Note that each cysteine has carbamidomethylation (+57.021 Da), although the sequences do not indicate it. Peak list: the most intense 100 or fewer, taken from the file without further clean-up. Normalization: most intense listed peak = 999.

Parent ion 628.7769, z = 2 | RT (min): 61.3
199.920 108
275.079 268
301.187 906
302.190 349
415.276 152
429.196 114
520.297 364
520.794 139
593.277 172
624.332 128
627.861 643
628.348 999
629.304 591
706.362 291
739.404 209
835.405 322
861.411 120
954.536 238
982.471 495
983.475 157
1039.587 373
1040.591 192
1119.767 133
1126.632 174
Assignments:
593.277 → y5
706.362 → y6 +L
835.405 → y7 +E
982.471 → y8 +F
275.079 → b2 +NC
983.475 → y8 M+1
Potential peptides:
1. NCFELSEETK (confidence 0.90)
Modifications: only the fixed ones
Chemical formula: C52H81N13O21S
Calculated monoisotopic mass: 1255.5391 Da
Error: +0.1 ppm
Share of listed intensity explained: 22%
Cleavages seen: 4 of 9
Protein: Transcriptional regulator (NtrC family) (ntrC4, O66551)
Organism: Aquifex aeolicus
Precursor neutral mass: 1255.539 Da

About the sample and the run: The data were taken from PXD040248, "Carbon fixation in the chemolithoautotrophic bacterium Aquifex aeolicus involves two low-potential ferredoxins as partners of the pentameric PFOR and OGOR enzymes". The sample was obtained from Aquifex aeolicus. Experimental condition: strain: VF5; material: cells; medium: SME mineral medium with H2/CO2 and thiosulfate; time: late exponential phase; extract: soluble fraction. The digesting enzyme was trypsin. Data were collected with HCD fragmentation on Q Exactive.